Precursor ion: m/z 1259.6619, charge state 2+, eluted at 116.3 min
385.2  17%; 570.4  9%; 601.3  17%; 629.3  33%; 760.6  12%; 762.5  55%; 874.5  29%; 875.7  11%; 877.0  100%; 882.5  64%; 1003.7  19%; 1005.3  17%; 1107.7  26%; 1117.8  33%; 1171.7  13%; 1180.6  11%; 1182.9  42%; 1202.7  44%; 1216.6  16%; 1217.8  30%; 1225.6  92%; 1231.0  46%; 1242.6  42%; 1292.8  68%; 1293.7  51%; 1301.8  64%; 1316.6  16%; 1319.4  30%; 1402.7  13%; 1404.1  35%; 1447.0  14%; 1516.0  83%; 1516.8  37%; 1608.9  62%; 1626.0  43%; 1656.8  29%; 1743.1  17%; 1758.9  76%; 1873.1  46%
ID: IEFEKLDQITVEEVMLTDIPR
Confidence: fairly high, 90%
Could also be: nothing close
Chemical formula: C112H184N26O37S
Error: +2.2 ppm
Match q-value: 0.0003
Protein match: Cyclic di-AMP receptor B (darB, O31698)
Residues: 76-96
Protein's organism: Bacillus subtilis
Residues the ladder does not order: I1-L6, D7-Q8, E12-D18, I19-R21
Ion assignments: 1516.0 [y13], 1758.9 [y15], 1301.8 [y11], 1202.7 [y10], 1516.8 [y13 isotope], 1217.8 [b10], 1656.8 [b14-NH3], 1003.7 [b8], 385.2 [y3], 1402.7 [y12], 760.6 [b6]

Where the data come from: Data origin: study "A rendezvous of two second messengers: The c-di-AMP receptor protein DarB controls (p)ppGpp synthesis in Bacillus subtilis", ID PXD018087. The origin of the sample is Bacillus subtilis subsp. subtilis str. 168. Conditions of this sample: strain: 168; material: affinity pull-down eluate; extract: SDS-PAGE gel band, in-gel trypsin digest. Protein cleavage by trypsin. The data were collected using CID fragmentation. Expect fragment mass errors of up to 0.5 m/z.